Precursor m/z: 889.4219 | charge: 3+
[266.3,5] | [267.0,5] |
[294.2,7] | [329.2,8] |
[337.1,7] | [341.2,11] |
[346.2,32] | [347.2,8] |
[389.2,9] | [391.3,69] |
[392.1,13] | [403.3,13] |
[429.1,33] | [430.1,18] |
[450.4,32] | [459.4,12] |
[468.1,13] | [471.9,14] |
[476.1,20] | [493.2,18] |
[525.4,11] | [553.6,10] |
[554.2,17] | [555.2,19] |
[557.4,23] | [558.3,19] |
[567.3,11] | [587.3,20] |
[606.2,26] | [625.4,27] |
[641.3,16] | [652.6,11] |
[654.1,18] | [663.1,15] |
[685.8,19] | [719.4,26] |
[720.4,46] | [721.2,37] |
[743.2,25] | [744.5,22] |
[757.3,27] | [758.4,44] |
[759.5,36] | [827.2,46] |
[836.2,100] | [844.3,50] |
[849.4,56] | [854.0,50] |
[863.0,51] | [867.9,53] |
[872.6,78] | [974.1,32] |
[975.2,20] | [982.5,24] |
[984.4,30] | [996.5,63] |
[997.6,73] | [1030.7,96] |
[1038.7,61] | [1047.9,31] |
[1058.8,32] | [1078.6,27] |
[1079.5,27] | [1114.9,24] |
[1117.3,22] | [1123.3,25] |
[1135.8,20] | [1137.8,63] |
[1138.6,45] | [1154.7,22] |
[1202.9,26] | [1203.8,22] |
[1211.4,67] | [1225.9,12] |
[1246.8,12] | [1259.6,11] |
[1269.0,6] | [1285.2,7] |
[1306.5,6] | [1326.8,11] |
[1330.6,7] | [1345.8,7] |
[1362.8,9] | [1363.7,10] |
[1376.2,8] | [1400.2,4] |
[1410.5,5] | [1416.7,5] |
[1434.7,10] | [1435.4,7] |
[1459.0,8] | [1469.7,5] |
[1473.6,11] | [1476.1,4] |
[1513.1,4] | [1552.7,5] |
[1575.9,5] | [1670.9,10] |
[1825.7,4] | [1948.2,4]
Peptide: YIHLNE[+57.0215]LLTNDESAFENLM[+15.9949]GNR, less likely / [+57.0215]-YIHLNELLTNDESAFENLM[+15.9949]GNR, less likely / YIH[+57.0215]LNELLTNDESAFENLM[+15.9949]GNR, less likely / YIHLNELLTNDE[+57.0215]SAFENLM[+15.9949]GNR, less likely
Peak labels under the best match: 329.2 [y3-NH3]; 346.2 [y3]; 476.1 [y4-NH3]; 493.2 [y4]; 606.2 [y5]; 641.3 [b5]; 720.4 [y6]; 836.2 [b14++]; 849.4 [y7]; 974.1 [b16++]; 996.5 [y8]; 1078.6 [b18-H2O++]; 1154.7 [b9]; 1246.8 [b21++]; 1670.9 [b14]

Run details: Organism: Saccharomyces cerevisiae. Conditions of this sample: material: Snf2-GFP affinity purification; extract: GFP nanobody pull-down, in-gel trypsin digest. Peptides were generated by digestion with trypsin. The experiment used Orbitrap Fusion as its mass spectrometer. Expect fragment mass errors of up to 0.5 m/z.